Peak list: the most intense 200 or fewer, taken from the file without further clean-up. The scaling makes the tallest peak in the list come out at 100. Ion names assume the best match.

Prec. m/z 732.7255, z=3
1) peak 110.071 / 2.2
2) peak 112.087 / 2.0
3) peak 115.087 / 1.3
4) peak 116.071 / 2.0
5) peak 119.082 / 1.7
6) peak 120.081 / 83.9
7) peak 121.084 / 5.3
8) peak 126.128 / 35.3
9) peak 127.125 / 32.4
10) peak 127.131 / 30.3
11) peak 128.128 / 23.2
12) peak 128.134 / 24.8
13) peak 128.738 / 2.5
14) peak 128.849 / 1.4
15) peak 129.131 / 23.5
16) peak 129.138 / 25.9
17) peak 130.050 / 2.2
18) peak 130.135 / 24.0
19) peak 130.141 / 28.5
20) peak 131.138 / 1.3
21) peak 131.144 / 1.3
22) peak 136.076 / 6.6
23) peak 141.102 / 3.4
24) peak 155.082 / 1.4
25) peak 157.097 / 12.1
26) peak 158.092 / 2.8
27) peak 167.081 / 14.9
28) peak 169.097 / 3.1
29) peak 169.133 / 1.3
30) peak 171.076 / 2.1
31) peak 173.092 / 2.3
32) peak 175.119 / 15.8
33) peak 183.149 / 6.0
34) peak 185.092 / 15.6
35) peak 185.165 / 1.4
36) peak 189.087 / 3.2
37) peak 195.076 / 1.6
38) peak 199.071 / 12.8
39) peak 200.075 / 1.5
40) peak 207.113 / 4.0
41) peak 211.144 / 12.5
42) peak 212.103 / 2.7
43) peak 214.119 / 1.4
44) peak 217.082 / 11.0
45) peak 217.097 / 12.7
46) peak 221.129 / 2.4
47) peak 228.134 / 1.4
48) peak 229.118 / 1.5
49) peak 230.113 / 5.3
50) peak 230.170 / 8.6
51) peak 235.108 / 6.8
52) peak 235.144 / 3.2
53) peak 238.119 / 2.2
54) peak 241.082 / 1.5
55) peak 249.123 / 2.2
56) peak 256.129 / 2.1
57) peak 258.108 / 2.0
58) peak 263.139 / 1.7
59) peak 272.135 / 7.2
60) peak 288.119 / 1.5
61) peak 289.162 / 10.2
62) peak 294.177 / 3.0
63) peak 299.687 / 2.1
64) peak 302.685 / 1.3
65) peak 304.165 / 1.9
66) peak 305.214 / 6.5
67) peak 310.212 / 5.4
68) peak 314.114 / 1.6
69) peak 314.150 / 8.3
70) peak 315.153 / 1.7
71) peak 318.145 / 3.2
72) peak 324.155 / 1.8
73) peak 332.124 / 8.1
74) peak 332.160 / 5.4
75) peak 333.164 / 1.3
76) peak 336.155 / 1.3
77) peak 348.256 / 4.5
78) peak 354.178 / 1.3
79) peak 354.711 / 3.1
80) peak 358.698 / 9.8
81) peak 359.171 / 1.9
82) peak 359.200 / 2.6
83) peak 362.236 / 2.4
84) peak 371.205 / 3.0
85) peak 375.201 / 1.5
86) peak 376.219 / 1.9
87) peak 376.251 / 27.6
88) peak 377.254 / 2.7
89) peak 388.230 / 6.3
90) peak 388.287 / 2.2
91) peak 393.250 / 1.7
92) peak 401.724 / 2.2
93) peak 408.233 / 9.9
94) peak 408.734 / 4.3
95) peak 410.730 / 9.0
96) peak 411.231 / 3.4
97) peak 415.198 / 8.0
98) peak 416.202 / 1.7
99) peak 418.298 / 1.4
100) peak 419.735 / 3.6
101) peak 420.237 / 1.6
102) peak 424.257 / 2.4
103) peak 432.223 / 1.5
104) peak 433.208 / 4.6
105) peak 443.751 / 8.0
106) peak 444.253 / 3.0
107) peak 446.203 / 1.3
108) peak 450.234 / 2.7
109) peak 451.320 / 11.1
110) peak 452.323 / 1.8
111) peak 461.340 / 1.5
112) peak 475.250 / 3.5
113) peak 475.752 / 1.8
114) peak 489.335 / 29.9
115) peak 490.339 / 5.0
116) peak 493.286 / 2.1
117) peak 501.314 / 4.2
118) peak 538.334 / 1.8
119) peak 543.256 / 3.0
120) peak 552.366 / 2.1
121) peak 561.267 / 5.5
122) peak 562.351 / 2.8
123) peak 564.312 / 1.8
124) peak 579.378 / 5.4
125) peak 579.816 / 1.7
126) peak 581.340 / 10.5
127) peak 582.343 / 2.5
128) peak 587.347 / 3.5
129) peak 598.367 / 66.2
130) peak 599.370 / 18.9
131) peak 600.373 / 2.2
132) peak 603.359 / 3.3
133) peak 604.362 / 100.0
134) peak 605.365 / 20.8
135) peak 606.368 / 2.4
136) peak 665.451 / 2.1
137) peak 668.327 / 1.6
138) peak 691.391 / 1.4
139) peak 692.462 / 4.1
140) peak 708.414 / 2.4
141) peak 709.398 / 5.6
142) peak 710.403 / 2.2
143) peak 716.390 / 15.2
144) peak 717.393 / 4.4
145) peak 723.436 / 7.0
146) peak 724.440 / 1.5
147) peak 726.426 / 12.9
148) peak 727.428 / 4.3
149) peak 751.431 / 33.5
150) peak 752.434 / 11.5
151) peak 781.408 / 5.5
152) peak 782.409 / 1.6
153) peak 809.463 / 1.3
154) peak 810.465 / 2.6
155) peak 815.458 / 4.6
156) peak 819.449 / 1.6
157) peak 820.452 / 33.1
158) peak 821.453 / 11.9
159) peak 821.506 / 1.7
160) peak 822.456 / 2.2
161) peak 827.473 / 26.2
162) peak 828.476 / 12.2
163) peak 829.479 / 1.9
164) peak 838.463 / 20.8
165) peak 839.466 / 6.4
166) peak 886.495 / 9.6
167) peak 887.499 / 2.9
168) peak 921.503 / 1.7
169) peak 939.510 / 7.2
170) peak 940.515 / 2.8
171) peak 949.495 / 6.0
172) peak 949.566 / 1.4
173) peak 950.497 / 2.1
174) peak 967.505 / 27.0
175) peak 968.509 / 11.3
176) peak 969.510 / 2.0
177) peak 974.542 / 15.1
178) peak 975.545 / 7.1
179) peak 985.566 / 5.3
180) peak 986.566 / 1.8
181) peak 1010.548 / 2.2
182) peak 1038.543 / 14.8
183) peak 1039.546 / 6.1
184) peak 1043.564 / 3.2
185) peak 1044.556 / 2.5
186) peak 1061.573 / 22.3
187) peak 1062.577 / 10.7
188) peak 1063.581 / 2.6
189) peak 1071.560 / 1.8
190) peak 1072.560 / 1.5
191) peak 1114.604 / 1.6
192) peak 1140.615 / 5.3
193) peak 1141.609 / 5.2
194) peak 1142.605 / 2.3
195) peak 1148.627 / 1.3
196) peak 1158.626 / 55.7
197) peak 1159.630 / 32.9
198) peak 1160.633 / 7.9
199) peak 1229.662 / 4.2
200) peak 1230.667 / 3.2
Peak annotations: 604.362 is b3 | 120.081 is Imm-F | 598.367 is y5 | 1158.626 is y10 | 126.128 is reporter | 751.431 is b4 | 820.452 is b5-H2O | 1159.630 is y10 isotope | 127.125 is reporter | 127.131 is reporter | 489.335 is b2 | 130.141 is reporter | 376.251 is b1 | 967.505 is b6 | 827.473 is y7 | 129.138 is reporter | 128.134 is reporter | 130.135 is reporter | 129.131 is reporter | 128.128 is reporter | 1061.573 is y9 | 838.463 is b5 | 605.365 is b3 isotope | 599.370 is y5 isotope | 175.119 is y1 | 185.092 is internal PS | 974.542 is y8 | 167.081 is internal PS-H2O | 1038.543 is b7 | 726.426 is y6 | 199.071 is internal SE-H2O | 217.097 is internal FS-H2O | 211.144 is internal PL | 828.476 is y7 isotope | 157.097 is internal PS-CO | 821.453 is b5-H2O isotope | 752.434 is b4 isotope | 968.509 is b6 isotope | 217.082 is internal SE | 1062.577 is y9 isotope | 581.340 is y5-NH3 | 289.162 is y2 | 314.150 is internal PSF-H2O | 1160.633 is y10 2nd isotope | 272.135 is y2-NH3 | 939.510 is a6 | 975.545 is y8 isotope | 723.436 is a4 | 235.108 is internal FS | 305.214 is whole tag | 839.466 is b5 isotope | 388.230 is y3 | 1039.546 is b7 isotope | 949.495 is b6-H2O | 183.149 is internal PL-CO | 709.398 is y6-NH3 | 561.267 is internal PSFTQ | 332.160 is internal PSF | 310.212 is internal PLV | 121.084 is Imm-F isotope | 1140.615 is y10-H2O | 230.113 is internal TQ | 1141.609 is y10-H2O isotope | 490.339 is b2 isotope | 433.208 is internal PSFT | 348.256 is a1 | 727.428 is y6 isotope | 1229.662 is y11 | 501.314 is y4 | 207.113 is internal FS-CO | 141.102 is internal AP-CO | 318.145 is internal SFT-H2O | 189.087 is internal SE-CO | 1230.667 is y11 isotope | 1043.564 is y9-H2O | 169.097 is internal AP | 371.205 is y3-NH3 | 158.092 is y1-NH3 | 940.515 is a6 isotope | 212.103 is internal TQ-H2O | 377.254 is b1 isotope | 1063.581 is y9 2nd isotope | 810.465 is a5 | 582.343 is y5-NH3 isotope | 606.368 is b3 2nd isotope | 424.257 is internal PLVN | 221.129 is internal FT-CO | 1142.605 is y10-H2O 2nd isotope | 249.123 is internal FT | 600.373 is y5 2nd isotope | 1010.548 is a7 | 710.403 is y6-NH3 isotope | 238.119 is internal APS-H2O | 822.456 is b5-H2O 2nd isotope | 256.129 is internal APS | 299.687 is y5++ | 950.497 is b6-H2O isotope | 112.087 is Imm-R-NH3 | 969.510 is b6 2nd isotope | 829.479 is y7 2nd isotope | 315.153 is internal PSF-H2O isotope | 579.816 is y10++ | 288.119 is internal SEA | 200.075 is internal SE-H2O isotope | 461.340 is a2 | 724.440 is a4 isotope | 229.118 is internal LD | 214.119 is internal VN | 131.144 is reporter | 809.463 is y7-H2O | 333.164 is internal PSF isotope | 131.138 is reporter | 336.155 is internal SFT
First choice: [TMTpro]-ALDFSEAPSFTQPLVNR, 0.99
Modified residues: a TMTpro tag on the N-terminus | Chemical formula: C93[13C]7H155N23[15N]2O30 | Calculated mass: 2195.1547 Da | Cleavages seen: 16 of 16 | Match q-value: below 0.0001 | Observed mass: 2195.155 Da | Stretches of unproven order: none
Further peaks fit a co-eluting peptide: [TMTpro]-GPQEVAVYVQELQK[TMTpro], 3+, precursor 732.75. Ions: 451.320 is y1 | 579.378 is y2 | 587.347 is b3 | 692.462 is y3 | 716.390 is b4 | 815.458 is b5 | 821.506 is y4 | 886.495 is b6 | 949.566 is y5 | 985.566 is b7 | 1148.627 is b8

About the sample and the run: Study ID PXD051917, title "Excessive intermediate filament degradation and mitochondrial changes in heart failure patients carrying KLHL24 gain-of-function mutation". Organism(s): Homo sapiens. The peptides come from proteins digested with trypsin. Acquired on Orbitrap Exploris 480 with HCD.